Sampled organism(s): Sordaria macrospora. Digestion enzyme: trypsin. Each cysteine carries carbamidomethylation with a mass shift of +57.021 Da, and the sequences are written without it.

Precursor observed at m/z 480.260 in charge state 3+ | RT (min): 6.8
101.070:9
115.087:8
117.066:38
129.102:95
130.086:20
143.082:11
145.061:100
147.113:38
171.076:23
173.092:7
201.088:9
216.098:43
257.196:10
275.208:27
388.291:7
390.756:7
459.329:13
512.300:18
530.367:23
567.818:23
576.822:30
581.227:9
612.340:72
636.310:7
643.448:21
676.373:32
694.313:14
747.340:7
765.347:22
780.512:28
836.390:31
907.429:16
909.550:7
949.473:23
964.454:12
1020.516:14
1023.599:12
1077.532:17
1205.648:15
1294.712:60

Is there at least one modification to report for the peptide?
No, none to report.

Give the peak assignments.
115.087 [internal AA-CO], 117.066 [a2], 129.102 [y1-H2O], 130.086 [y1-NH3], 143.082 [internal AA], 145.061 [b2], 147.113 [y1], 173.092 [internal AE-CO], 201.088 [internal AE], 216.098 [b3], 257.196 [y2-H2O], 275.208 [y2], 388.291 [y3], 390.756 [y7^2], 459.329 [y4], 512.300 [y9^2], 530.367 [y5], 567.818 [y10-H2O^2], 576.822 [y10^2], 612.340 [y11^2], 643.448 [y6], 676.373 [y13^2], 780.512 [y7], 909.550 [y8], 1023.599 [y9], 1294.712 [y12]

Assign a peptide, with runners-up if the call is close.
* SGAAENEHLAAIKK, 99%

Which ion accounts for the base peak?
m/z 145.061 is identified as b2, representing the first 2 residues (SG), charge 1+.

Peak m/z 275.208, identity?
m/z 275.208 is labelled y2, which refers to the last 2 residues (KK), charge 1+.